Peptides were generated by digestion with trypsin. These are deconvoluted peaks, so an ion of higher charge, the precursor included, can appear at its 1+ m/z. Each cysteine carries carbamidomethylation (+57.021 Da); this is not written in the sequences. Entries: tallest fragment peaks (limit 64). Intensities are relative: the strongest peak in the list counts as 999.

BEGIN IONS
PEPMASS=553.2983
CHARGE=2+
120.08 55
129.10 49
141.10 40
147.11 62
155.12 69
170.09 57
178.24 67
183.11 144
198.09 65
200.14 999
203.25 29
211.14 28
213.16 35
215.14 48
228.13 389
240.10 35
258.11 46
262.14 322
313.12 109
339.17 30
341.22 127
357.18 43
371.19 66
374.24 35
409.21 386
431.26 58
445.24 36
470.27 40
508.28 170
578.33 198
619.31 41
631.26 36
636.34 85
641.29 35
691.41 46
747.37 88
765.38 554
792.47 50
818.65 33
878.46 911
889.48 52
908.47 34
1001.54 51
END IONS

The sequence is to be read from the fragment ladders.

The precursor, m/z 553.2983 with charge state 2+, has neutral mass 1104.582 Da.

y ions read from the C-terminal end; the starting point is water plus a proton (19.018):
y1 147.11: +128.09 = K
y2 262.14: +115.03 = maybe D
y3 409.21: +147.07 = F
y4 508.28: +99.07 = V
y5 636.34: +128.06 = Q
y6 765.38: +129.04 = E
y7 878.46: +113.08 = L/I
Gap between the last y ion and the whole peptide (MH+): 227.13 = possibly A + R, or L/I + N, or Q + V (order not shown)

b ions read from the N-terminal end; the starting point is a proton (1.007):
b2 228.13: +227.12 = possibly A + R, or L/I + N, or Q + V (order not shown)
b3 341.22: +113.09 = L/I
b4 470.27: +129.05 = E

From these steps alone: [gap 227.12]LEQVF[gap 115.03]K. Each L may be isoleucine.

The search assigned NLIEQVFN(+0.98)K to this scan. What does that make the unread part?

227.12 Da is NL, whose residues add up to 227.127.
115.03 Da is N(+0.98), whose residues add up to 115.027.
Peptide mass: 1104.582 Da (calculated).

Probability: 99%
Fragment assignments:
imm F: 120.08
y1-H2O: 129.10
y1: 147.11
a2: 200.14
b2: 228.13
int EQ-H2O: 240.10
int EQ: 258.11
y2: 262.14
int EQV-H2O: 339.17
b3: 341.22
int EQV: 357.18
int IEQ: 371.19
y3: 409.21
b4: 470.27
y4: 508.28
y5-NH3: 619.31
y5: 636.34
y6-H2O: 747.37
y6: 765.38
y7: 878.46